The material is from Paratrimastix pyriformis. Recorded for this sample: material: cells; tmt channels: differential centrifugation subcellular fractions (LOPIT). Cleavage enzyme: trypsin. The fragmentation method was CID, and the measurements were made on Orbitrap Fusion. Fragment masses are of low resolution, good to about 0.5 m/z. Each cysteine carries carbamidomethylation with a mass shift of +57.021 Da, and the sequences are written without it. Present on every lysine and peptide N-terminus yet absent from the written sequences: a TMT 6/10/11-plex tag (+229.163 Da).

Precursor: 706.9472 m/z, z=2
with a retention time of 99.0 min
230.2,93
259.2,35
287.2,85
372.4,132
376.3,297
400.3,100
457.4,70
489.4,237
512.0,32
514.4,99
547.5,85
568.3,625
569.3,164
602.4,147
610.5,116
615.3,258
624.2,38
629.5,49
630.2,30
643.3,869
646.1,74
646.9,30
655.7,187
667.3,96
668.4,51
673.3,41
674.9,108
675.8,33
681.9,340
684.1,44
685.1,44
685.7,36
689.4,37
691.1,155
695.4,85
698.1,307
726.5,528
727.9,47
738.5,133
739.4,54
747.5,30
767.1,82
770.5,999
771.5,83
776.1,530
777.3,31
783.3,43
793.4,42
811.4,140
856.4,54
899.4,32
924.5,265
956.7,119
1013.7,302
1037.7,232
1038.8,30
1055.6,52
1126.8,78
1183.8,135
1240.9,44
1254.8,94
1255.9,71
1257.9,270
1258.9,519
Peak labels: y1 +K 376.3, y2 +L 489.4, y5 +ALP 770.5, b4 643.3, b7 +ALP 924.5, b8 +L 1037.7, b3-18 568.3, a4 615.3, parent-18^2+ 698.1, y5 M+1 771.5, b8 M+1 1038.8
Proposed peptide: EQVGALPLK, doubtful / EQVGAPLLK, doubtful